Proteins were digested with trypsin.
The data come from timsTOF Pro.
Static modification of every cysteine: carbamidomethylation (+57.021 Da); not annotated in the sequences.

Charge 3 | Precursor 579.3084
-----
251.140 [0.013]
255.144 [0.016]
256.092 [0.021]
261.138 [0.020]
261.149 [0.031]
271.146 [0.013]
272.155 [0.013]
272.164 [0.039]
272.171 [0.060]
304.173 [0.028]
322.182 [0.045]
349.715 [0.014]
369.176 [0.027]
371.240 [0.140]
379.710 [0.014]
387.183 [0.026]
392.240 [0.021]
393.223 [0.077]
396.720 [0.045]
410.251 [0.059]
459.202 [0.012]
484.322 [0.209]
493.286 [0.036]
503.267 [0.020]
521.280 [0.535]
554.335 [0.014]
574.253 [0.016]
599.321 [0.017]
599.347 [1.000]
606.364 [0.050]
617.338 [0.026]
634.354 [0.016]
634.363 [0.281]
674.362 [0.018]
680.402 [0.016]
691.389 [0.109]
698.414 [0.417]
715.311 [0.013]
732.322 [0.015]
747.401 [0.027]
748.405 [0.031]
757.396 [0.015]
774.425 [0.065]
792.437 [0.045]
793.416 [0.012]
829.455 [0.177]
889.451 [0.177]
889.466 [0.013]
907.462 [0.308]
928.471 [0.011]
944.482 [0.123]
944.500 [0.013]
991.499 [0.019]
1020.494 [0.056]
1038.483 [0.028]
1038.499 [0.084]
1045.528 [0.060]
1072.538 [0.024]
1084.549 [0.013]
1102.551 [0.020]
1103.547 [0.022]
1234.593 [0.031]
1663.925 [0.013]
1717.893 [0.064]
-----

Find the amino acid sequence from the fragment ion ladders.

The precursor's neutral mass is 1734.903 Da, given m/z 579.3084 and charge 3+.

The y ladder begins at 19.018 (water plus a proton) and is read from the C-terminus:
y2 272.171: +253.153 = possibly P + R (order not shown)
y3 371.240: +99.069 = V
y4 484.322: +113.082 = L/I
y5 599.347: +115.025 = D
y6 698.414: +99.067 = V
y7 829.455: +131.041 = M
y8 944.482: +115.027 = D
y9 1045.528: +101.046 = T
y10 1102.551: +57.023 = G
Last y ion to MH+: 633.36 = a stretch of undetermined residues

Reading the b ions from the N-terminus, with a proton (1.007) as the start:
b? 322.182: +321.175 = a stretch of undetermined residues
b? 393.223: +71.041 = A
b? 521.280: +128.057 = Q
b? 634.363: +113.083 = L/I
b? 691.389: +57.026 = G
b? 792.437: +101.048 = T
b? 907.462: +115.025 = D
b? 1038.499: +131.037 = M

Result: <321.175>AQLGTDMVDLV<253.153>, incomplete where a mass is shown. I and L are not distinguished.

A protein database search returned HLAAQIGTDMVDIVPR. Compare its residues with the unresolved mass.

HLA accounts for the 321.175 gap (calc. 321.180).
PR accounts for the 253.153 gap (calc. 253.154).
Its calculated mass is 1734.909 Da, and the precursor gives 1734.903.

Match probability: 99%
Interpreted peaks: {"y2": 272.171, "y3": 371.240, "y4": 484.322, "y5": 599.347, "y6": 698.414, "y6^2+": 349.715, "y7": 829.455, "y8": 944.482, "y9": 1045.528, "y10": 1102.551, "b3": 322.182, "b4": 393.223, "b5": 521.280, "b6": 634.363, "b7": 691.389, "b8": 792.437, "b8^2+": 396.720, "b9": 907.462, "b10": 1038.499, "y2-NH3": 255.144, "y6-H2O": 680.402, "y10-H2O": 1084.549, "y11-H2O^2+": 599.321, "b3-H2O": 304.173, "b5-H2O": 503.267, "b6-NH3": 617.338, "b7-NH3": 674.362, "b8-H2O": 774.425, "b9-H2O": 889.451, "b10-H2O": 1020.494, "b12-H2O": 1234.593, "a5": 493.286, "internal IGTD": 387.183, "y10 13C": 1103.547}